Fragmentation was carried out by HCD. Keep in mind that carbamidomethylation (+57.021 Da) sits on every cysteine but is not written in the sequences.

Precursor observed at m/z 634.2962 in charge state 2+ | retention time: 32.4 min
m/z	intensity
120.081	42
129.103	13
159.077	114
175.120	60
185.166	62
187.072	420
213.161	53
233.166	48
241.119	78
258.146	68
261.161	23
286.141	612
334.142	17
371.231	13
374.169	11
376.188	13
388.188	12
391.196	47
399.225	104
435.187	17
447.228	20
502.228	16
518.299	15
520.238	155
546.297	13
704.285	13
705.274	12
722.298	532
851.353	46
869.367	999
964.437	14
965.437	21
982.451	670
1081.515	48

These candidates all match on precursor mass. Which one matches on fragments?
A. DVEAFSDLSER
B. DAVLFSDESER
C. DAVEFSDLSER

Choose B, DAVLFSDESER. Matched ions (b and y): 3 for A, 13 for B and 7 for C.

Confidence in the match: 0.99
Fragment assignments:
ion	m/z
imm. F	120.081
a2+	159.077
y1+	175.120
internal VL-CO	185.166
b2+	187.072
internal VL	213.161
internal LF-CO	233.166
a3+	258.146
internal LF	261.161
b3+	286.141
a4+	371.231
y3-NH3+	374.169
y3+	391.196
b4+	399.225
y7++	435.187
y4-H2O+	502.228
a5+	518.299
y4+	520.238
b5+	546.297
y6-H2O+	704.285
y6-NH3+	705.274
y6+	722.298
y7-H2O+	851.353
y7+	869.367
b9+	964.437
y8+	982.451
y9+	1081.515